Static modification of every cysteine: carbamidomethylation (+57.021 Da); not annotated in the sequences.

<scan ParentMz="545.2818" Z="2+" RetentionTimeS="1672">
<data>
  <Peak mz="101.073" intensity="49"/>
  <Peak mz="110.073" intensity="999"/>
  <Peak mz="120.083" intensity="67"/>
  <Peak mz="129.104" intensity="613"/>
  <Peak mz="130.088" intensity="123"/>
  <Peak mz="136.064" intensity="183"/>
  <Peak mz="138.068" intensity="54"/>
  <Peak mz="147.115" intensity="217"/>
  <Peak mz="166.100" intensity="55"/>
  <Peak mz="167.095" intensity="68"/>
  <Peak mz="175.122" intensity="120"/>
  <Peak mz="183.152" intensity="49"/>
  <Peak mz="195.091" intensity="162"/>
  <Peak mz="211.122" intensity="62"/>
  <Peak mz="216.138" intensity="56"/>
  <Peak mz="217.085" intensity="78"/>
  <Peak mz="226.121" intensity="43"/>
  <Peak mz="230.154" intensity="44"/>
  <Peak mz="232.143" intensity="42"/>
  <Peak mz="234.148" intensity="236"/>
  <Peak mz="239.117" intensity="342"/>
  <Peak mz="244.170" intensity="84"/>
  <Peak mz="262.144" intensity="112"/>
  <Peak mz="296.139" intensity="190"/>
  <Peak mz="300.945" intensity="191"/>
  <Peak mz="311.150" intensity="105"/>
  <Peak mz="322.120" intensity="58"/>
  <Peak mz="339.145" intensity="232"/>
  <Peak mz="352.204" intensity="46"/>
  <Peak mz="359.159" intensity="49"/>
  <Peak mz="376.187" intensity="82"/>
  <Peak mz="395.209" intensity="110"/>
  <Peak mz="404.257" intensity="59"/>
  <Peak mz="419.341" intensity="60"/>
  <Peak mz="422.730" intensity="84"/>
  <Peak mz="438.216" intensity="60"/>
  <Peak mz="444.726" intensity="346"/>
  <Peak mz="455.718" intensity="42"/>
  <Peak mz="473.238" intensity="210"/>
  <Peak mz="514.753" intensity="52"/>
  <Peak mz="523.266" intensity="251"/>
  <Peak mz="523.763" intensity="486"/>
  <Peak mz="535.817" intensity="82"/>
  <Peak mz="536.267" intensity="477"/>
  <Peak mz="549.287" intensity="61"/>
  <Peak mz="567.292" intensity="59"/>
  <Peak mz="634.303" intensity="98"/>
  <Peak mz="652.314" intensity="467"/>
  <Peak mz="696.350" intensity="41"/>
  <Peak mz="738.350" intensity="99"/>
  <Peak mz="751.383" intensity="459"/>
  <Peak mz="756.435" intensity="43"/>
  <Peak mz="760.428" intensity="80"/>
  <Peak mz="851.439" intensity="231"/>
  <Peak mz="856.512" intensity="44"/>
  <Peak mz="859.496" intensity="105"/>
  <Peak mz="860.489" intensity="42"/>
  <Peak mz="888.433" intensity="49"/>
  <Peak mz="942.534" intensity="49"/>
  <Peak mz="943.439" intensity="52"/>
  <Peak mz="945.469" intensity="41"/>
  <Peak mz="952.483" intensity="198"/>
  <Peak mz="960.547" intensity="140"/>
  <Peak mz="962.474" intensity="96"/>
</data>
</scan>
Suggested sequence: HTLSQFNDK
Chance of being right: 0.90
Modified residues: none; Molecular formula: C47H72N14O16; Monoisotopic mass: 1088.5251 Da; Backbone bonds with an ion: 7 of 8; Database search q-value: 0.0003; Residues whose order the peaks leave open: S4-Q5
Peak labels: 147.12 (y(1)+), 262.14 (y(2)+), 376.19 (y(3)+), 523.27 (y(4)+), 738.35 (y(6)+), 851.44 (y(7)+), 952.48 (y(8)+), 239.12 (b(2)+), 352.20 (b(3)+), 567.29 (b(5)+), 943.44 (b(8)+), 129.10 (y(1)-H2O+), 130.09 (y(1)-NH3+), 359.16 (y(3)-NH3+), 549.29 (b(5)-H2O+), 696.35 (b(6)-H2O+), 211.12 (a(2)+), 536.27 (precursor-H2O++), 101.07 (imm. Q), 110.07 (imm. H), 120.08 (imm. F)
Likely co-fragmented peptide: KTVNEIAVSK, charge 2, m/z 544.83; its peaks: 230.15 (b(2)+), 234.15 (y(2)+), 404.26 (y(4)+), 756.44 (b(7)+), 760.43 (y(7)+), 859.50 (y(8)+), 942.53 (b(9)+), 960.55 (y(9)+)

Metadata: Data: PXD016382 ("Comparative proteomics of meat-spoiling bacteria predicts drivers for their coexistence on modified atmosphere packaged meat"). Experimental condition: material: bacterial cells; medium: meat simulation medium; time: exponential growth phase. The peptides result from digestion with trypsin. Spectra from Q Exactive HF-X, fragmentation method HCD.